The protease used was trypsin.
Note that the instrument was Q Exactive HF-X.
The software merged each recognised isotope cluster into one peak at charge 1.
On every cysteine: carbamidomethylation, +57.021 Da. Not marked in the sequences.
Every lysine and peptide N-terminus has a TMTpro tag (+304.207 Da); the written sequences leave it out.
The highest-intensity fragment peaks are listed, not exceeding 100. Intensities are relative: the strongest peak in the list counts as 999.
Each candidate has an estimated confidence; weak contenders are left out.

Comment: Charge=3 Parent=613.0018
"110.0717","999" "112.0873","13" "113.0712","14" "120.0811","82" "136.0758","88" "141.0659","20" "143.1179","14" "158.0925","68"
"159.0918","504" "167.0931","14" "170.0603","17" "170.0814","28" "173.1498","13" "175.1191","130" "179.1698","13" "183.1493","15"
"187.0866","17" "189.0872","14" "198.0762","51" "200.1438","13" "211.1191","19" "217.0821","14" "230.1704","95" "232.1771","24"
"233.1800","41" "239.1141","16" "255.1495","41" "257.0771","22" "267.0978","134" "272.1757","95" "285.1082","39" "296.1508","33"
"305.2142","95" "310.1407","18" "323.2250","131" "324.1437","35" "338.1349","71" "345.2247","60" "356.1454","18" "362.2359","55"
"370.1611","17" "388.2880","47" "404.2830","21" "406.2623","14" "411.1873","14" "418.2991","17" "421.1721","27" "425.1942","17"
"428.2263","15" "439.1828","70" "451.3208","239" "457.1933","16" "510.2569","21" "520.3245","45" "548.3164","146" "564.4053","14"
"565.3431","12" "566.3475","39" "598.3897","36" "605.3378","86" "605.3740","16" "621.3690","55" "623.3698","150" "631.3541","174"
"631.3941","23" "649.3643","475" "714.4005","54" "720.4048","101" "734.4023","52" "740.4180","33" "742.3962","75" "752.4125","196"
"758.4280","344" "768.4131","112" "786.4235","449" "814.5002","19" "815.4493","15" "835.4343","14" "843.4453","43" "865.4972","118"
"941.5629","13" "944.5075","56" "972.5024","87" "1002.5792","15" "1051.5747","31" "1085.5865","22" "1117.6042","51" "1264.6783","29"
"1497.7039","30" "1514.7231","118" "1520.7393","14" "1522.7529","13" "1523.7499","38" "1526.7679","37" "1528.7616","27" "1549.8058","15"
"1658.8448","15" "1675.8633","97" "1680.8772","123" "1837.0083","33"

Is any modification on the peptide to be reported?
Nope.

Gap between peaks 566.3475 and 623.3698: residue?
They sit 57.0223 apart, and that matches glycine (G) (residue mass 57.0215).

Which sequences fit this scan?
#1 GWTHWIEGDK (99%)

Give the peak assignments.
451.32: y1, 566.35: y2, 623.37: y3, 752.41: y4, 865.50: y5, 1051.57: y6, 362.24: b1, 548.32: b2, 649.36: b3, 786.42: b4, 972.50: b5, 1085.59: b6, 734.40: y4-18, 631.35: b3-18, 768.41: b4-18, 520.32: a2, 621.37: a3, 758.43: a4, 944.51: a5, 211.12: internal TH-28, 239.11: internal TH, 296.15: internal HW-28, 324.14: internal HW, 425.19: internal WTH, 110.07: H immonium, 159.09: W immonium, 305.21: tag ion

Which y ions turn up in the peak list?
y1, y2, y3, y4, y5 and y6.

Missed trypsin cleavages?
None.